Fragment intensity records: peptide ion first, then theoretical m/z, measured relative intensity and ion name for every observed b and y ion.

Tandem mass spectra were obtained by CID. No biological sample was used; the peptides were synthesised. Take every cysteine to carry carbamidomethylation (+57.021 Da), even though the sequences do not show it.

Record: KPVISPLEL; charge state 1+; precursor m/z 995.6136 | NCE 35
325.22 [4] <b3+>
438.31 [24] <b4+>
471.28 [28] <y4+>
525.34 [65] <b5+>
558.31 [15] <y5+>
622.39 [3] <b6+>
671.40 [6] <y6+>
735.48 [23] <b7+>
770.47 [4] <y7+>
864.52 [100] <b8+>
867.52 [18] <y8+>

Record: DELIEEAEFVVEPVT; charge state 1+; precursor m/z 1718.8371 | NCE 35
729.33 [1] <b6+>
790.43 [1] <y7+>
800.37 [2] <b7+>
919.48 [1] <y8+>
929.41 [7] <b8+>
1076.48 [26] <b9+>
1175.55 [66] <b10+>
1274.62 [73] <b11+>
1403.66 [100] <b12+>
1500.71 [2] <b13+>
1599.78 [12] <b14+>

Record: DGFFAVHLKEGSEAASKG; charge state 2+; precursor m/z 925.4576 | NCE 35
291.17 [4] <y3+>
320.12 [5] <b3+>
362.20 [4] <y4+>
418.19 [1] <y9++>
433.24 [8] <y5+>
467.19 [4] <b4+>
538.23 [13] <b5+>
562.28 [3] <y6+>
601.30 [1] <b11++>
607.31 [8] <y12++>
637.30 [7] <b6+>
644.82 [2] <b12++>
649.32 [3] <y7+>
656.85 [5] <y13++>
692.36 [8] <y14++>
706.34 [18] <y8+>
709.34 [3] <b13++>
744.86 [5] <b14++>
765.90 [10] <y15++>
774.36 [26] <b7+>
780.38 [11] <b15++>
823.89 [21] <b16++>
835.38 [22] <y9+>
839.43 [7] <y16++>
867.94 [100] <y17++>
887.44 [96] <b8+>
963.47 [35] <y10+>
1015.54 [10] <b9+>
1076.56 [30] <y11+>
1144.58 [7] <b10+>
1201.60 [5] <b11+>
1213.62 [63] <y12+>
1288.63 [4] <b12+>
1312.69 [15] <y13+>
1383.72 [7] <y14+>
1417.67 [12] <b13+>
1488.71 [11] <b14+>
1530.79 [2] <y15+>
1559.75 [17] <b15+>
1646.78 [7] <b16+>